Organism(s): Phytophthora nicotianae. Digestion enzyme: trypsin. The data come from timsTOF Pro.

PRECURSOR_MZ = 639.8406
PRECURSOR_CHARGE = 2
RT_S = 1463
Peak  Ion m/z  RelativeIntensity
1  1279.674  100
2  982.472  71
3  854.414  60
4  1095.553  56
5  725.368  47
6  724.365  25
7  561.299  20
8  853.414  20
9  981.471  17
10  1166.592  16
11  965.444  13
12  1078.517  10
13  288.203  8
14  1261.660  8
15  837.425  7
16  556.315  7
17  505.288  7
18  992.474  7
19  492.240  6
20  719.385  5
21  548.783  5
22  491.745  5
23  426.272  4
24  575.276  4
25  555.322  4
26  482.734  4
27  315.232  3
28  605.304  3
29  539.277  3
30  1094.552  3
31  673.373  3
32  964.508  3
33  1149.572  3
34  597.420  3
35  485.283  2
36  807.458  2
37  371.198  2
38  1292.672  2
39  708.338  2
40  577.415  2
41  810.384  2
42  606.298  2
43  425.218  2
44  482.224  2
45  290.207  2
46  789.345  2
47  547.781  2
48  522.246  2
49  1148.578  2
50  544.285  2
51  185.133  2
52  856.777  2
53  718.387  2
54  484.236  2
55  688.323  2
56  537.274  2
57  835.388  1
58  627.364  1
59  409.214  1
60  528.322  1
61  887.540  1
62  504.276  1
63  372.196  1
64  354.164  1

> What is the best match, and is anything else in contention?
IALQQ[Deamidated]YGTDIR 99%

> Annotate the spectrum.
288.203 = y2 | 426.272 = b4 | 482.224 = y8-H2O^2 | 504.276 = y4 | 547.781 = y9^2 | 555.322 = b5 | 561.299 = y5 | 718.387 = b6 | 724.365 = y6 | 835.388 = y7-H2O | 853.414 = y7 | 981.471 = y8 | 1094.552 = y9 | 1148.578 = y10-NH3

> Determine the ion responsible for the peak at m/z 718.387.
m/z 718.387: b6, the first 6 residues (IALQQY), charge 1+.